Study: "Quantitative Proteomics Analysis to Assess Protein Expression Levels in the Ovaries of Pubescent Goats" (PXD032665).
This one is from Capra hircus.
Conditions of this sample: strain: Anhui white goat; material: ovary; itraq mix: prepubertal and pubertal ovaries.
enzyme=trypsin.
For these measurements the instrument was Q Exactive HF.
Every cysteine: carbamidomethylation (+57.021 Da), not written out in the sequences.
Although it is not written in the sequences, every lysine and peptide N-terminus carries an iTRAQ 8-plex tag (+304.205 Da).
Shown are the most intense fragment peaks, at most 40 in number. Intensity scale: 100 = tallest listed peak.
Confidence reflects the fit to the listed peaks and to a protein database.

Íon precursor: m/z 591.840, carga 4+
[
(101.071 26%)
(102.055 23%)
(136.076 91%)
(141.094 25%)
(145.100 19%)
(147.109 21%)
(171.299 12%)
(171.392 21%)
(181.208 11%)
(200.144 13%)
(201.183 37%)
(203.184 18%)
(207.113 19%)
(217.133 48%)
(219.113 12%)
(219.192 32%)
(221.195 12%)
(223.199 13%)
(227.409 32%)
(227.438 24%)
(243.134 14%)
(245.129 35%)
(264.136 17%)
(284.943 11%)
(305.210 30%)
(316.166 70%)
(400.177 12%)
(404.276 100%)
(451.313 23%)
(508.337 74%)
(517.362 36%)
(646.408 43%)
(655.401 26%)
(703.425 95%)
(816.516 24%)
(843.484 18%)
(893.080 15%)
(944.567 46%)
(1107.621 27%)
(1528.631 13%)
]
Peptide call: VLEGLQYPFAVTSFGK
ID confidence: high, 99%
Alternative assignments: nothing close
Formula: C98[13C]14H174N24[15N]2O29; Calculated mass: 2363.3350 Da; Matched intensity: 69%; Bond coverage: 11 of 15; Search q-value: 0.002; Source protein: Nidogen-1 (NID1, A0A452FG20); Position in protein: 1151-1166; Species: Capra hircus; Precursor neutral mass: 2363.331 Da; Residues whose order the peaks leave open: P8-V11, T12-S13
Interpreted peaks: {"imm(Q)": 101.071, "imm(E)": 102.055, "imm(Y)": 136.076, "int. PF-CO": 217.133, "int. FA": 219.113, "int. LE": 243.134, "int. PF": 245.129, "cleaved tag": 305.210, "int. PFA": 316.166, "b1": 404.276, "y1": 451.313, "y2": 508.337, "b2": 517.362, "b3": 646.408, "y3": 655.401, "b4": 703.425, "b5": 816.516, "y5": 843.484, "b6": 944.567, "b7": 1107.621}